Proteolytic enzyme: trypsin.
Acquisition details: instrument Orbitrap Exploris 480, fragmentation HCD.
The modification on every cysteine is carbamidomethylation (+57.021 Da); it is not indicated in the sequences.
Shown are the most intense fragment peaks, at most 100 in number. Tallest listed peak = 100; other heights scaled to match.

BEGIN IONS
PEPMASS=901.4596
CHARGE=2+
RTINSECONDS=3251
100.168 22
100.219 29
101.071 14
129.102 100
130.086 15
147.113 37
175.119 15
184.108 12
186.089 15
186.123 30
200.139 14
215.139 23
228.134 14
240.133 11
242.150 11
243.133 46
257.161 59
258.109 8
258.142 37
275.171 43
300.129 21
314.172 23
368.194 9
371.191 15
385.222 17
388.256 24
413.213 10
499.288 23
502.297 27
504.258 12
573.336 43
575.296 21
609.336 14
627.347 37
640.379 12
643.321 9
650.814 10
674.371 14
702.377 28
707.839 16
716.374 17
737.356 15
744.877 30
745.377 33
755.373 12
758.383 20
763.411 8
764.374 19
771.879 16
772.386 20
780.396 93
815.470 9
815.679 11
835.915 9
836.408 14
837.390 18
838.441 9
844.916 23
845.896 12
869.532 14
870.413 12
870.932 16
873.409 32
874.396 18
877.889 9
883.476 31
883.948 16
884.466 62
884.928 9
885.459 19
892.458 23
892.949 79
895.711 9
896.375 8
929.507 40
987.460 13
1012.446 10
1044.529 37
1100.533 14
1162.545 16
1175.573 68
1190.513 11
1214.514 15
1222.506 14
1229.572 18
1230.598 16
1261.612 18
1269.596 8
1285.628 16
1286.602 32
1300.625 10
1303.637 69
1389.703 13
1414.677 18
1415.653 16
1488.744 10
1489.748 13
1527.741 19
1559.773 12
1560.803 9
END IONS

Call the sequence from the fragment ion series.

In neutral form, the 2+ precursor at m/z 901.4596 has a mass of 1800.905 Da.

y series | from C-terminus | start H2O + H+ (19.018):
y1 147.113: +128.095 = K
y2 275.171: +128.058 = Q
y3 388.256: +113.085 = L/I
y4 502.297: +114.041 = N
y5 573.336: +71.039 = A
y6 702.377: +129.041 = E
y7 815.470: +113.093 = L/I
y8 929.507: +114.037 = N
y9 1044.529: +115.022 = D
y10 1175.573: +131.044 = M
y11 1303.637: +128.064 = Q
y13 1488.744: +185.107 = possibly G + K (order not shown)
y14 1559.773: +71.029 = A
Gap between the last y ion and the whole peptide (MH+): 242.14 = possibly E + L/I, or K + N (order not shown)

b ions: N-terminus first, starting mass one proton (1.007):
b2 243.133: +242.126 = possibly E + L/I, or K + N (order not shown)
b3 314.172: +71.039 = A
b4 371.191: +57.019 = G
b5 499.288: +128.097 = K
b6 627.347: +128.059 = Q
b7 758.383: +131.036 = M
b8 873.409: +115.026 = D
b9 987.460: +114.051 = N
b10 1100.533: +113.073 = L/I
b11 1229.572: +129.039 = E
b12 1300.625: +71.053 = A
b13 1414.677: +114.052 = N
Last b ion to MH+ minus water: 369.22 = a gap of unknown composition

These singly charged ions give only part of the sequence: (242.126 Da)AGKQMDNLEANLQK. Mass does not tell L from I, so L stands for either.

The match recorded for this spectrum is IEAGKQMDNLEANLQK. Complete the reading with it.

242.126 Da is IE, whose residues add up to 242.127.
Total: 1800.904 Da calculated, 1800.905 Da from the precursor.

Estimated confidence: 99%
Annotation:
ion	m/z
y1-18	129.102
y14^2	780.396
precursor-17^2	892.949
y11	1303.637
y10	1175.573
y2-18	257.161
b2	243.133
y5	573.336
y2	275.171
y8	929.507
y1	147.113
y9	1044.529
y2-17	258.142
b6	627.347
y13^2 M+1	745.377
y11-17	1286.602
b8	873.409
y13^2	744.877
internal GK	186.123
y6	702.377
y4	502.297
y3	388.256
y15^2	844.916
b5	499.288
a2	215.139
b3	314.172
precursor-18^2	892.458
y14-17^2 M+1	772.386
b7	758.383
b14^2	764.374
b14	1527.741
b11	1229.572
b13	1414.677
internal AGKQ	385.222
y12^2	716.374
y11-18	1285.628
y14-17^2	771.879
b13^2	707.839
internal AN	186.089
b4	371.191
y1-17	130.086
internal NL-28	200.139
b10	1100.533
imm(Q)	101.071
internal NL	228.134
b6-18	609.336
y15-17^2	836.408
y13 M+1	1489.748
b9	987.460
b14-18^2	755.373
y14	1559.773
internal LQ	242.150
b12	1300.625
b12^2	650.814
y13	1488.744
y7	815.470
y15-18^2	835.915
y11-18^2	643.321
internal EAG	258.109